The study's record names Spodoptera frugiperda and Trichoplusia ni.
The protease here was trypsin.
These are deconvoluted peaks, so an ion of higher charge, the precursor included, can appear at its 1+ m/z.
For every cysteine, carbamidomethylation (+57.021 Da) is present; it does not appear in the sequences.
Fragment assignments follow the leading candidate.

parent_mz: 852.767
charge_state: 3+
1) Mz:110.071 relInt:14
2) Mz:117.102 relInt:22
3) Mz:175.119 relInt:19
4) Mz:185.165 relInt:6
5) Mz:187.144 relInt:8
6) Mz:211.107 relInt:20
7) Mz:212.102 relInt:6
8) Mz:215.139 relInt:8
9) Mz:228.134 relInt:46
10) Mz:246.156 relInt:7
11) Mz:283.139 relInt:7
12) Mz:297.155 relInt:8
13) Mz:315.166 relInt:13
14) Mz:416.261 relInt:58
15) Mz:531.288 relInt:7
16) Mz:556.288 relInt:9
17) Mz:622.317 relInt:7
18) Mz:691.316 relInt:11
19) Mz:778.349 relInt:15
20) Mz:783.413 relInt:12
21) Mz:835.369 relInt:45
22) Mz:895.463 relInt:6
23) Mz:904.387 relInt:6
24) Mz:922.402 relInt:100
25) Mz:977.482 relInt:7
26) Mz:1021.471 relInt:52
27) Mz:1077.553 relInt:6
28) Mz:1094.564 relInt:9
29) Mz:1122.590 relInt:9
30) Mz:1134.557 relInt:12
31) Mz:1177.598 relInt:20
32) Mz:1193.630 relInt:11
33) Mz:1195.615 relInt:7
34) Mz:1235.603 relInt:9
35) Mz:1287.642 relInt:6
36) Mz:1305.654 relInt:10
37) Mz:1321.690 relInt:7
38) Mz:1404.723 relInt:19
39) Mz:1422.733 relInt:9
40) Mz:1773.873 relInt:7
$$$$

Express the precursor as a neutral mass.
Take the m/z, subtract 1.00728, multiply what remains by 3, and you get 2555.279 Da.

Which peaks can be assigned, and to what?
110.071 immonium H, 175.119 y1+, 187.144 int TL-CO, 211.107 b2-NH3+, 215.139 int TL, 228.134 b2+, 246.156 y2+, 297.155 b3-H2O+, 315.166 b3+, 416.261 y4+, 531.288 y5+, 691.316 y6+, 778.349 y7+, 783.413 b7+, 835.369 y8+, 904.387 y9-H2O+, 922.402 y9+, 1021.471 y10+, 1122.590 b10+, 1134.557 y11+, 1193.630 b11+, 1235.603 y12+, 1321.690 b12+, 1404.723 b13-H2O+, 1422.733 b13+, 1773.873 y17+

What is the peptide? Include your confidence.
#1 VQSLAFHPLEAQTLVSGSCDGLAR (99%)